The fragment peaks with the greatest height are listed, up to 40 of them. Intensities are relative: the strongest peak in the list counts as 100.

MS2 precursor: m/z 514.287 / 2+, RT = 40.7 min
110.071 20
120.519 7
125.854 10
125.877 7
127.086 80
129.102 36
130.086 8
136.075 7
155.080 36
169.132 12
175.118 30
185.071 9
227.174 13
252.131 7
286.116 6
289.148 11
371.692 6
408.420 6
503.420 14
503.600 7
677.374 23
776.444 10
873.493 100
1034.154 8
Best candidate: GPPVSC[Propionamide]IKR - more likely than not
Observed mass: 1026.559 Da
Identified fragments: [(127.086, "a2"), (155.080, "b2"), (175.118, "y1"), (252.131, "b3"), (677.374, "y5"), (776.444, "y6"), (873.493, "y7")]

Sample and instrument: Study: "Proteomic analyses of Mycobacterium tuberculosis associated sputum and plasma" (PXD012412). The study's record names Mycobacterium tuberculosis and Homo sapiens. The sample: extract: FASP tryptic digest. Peptides were produced with trypsin as the protease. Fragmentation by HCD; spectra measured on Q Exactive.